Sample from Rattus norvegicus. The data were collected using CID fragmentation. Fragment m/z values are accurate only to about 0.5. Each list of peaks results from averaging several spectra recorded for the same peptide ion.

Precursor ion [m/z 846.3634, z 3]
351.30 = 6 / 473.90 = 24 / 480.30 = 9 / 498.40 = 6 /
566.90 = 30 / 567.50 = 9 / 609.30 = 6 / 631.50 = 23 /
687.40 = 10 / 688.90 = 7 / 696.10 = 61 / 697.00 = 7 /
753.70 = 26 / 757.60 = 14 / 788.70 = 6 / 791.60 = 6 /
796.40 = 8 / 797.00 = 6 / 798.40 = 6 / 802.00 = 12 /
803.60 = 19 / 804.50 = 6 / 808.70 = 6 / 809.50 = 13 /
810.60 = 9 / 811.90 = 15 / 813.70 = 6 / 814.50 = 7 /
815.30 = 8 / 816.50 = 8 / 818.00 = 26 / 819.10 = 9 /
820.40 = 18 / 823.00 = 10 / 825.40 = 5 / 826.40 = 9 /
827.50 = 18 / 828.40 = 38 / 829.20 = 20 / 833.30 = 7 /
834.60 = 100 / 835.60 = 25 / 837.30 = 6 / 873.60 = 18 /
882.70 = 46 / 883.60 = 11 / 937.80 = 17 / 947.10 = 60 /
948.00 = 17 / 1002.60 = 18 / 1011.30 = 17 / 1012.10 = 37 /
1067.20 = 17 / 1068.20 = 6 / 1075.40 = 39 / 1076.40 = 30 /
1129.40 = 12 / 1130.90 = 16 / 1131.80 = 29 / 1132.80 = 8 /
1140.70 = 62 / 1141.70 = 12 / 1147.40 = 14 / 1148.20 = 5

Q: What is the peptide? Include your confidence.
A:
  EKEEEEEEDEEGEGNRETTIR, 99%

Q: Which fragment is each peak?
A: 473.90 = y8(2+), 1075.40 = y9, 566.90 = y10(2+), 631.50 = y11(2+), 696.10 = y12(2+), 753.70 = y13(2+), 818.00 = y14(2+), 882.70 = y15(2+), 947.10 = y16(2+), 1011.30 = y17(2+), 1140.70 = y19(2+), 803.60 = y20(3+), 1147.40 = b9, 796.40 = b13(2+), 1002.60 = y17-H2O(2+), 1129.40 = b9-H2O, 1076.40 = y9 iso1

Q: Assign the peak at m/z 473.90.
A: That peak, m/z 473.90, is y8(2+): the last 8 residues (GNRETTIR), charge 2+.